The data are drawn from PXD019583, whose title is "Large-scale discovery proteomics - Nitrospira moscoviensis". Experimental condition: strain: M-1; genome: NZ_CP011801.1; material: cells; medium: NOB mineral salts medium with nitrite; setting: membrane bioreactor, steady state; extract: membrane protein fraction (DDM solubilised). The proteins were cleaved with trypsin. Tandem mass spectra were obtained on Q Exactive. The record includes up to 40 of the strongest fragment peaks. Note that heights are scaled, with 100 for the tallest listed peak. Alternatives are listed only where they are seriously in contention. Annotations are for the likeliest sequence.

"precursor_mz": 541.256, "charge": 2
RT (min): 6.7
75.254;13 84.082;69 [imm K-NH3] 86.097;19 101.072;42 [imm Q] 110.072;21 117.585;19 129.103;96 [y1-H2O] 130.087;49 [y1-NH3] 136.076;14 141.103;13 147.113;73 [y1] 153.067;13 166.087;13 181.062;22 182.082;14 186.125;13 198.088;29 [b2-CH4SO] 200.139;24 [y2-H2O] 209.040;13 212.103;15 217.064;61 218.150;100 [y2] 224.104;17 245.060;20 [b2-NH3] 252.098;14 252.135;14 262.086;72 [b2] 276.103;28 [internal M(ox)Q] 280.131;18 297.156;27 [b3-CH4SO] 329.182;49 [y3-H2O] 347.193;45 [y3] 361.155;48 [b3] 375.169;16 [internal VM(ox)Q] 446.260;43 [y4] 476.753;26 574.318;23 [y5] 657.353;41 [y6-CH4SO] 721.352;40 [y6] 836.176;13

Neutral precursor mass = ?
Take the m/z, subtract 1.00728, multiply what remains by 2, and you get 1080.497 Da.

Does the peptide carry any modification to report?
Yes, this peptide carries oxidation on M1 and oxidation on M4.

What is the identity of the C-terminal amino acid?
Lysine [K].

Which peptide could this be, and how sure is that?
{"M(ox)NVM(ox)QVEAK": "99%"}

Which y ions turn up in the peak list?
y1, y2, y3, y4, y5 and y6.

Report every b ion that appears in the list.
b2 and b3.